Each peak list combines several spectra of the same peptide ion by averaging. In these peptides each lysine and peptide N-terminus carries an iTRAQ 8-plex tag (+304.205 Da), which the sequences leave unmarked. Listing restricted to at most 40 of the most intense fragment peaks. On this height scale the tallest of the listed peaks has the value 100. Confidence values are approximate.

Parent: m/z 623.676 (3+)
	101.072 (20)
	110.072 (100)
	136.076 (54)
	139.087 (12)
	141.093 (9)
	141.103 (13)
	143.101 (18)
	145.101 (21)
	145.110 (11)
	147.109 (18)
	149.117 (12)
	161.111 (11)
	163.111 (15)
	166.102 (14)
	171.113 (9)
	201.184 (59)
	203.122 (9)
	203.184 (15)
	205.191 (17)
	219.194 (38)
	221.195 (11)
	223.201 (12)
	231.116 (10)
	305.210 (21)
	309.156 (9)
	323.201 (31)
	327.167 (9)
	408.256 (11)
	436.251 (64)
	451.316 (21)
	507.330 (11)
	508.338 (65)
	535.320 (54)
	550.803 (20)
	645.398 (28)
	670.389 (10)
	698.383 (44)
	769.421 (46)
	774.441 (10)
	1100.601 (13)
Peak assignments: 101.072 immonium Q, 110.072 immonium H, 136.076 immonium Y, 305.210 tag ion, 309.156 int PTQ-H2O, 323.201 y(3)++, 327.167 int PTQ, 408.256 a(1)+, 436.251 b(1)+, 451.316 y(1)+, 507.330 a(2)+, 508.338 y(2)+, 535.320 b(2)+, 550.803 y(7)++, 645.398 y(3)+, 670.389 a(3)+, 698.383 b(3)+, 769.421 b(4)+, 774.441 y(4)+, 1100.601 y(7)+
Best candidate: MVYAPTQEHGK, confident
Modifications: only the fixed ones; Theoretical neutral mass: 1868.0076 Da; Share of listed intensity explained: 66%; Bond coverage: 8 of 10; Residues the ladder does not order: P5-Q7

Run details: Taxon: Escherichia coli. Peptide fragmentation: HCD.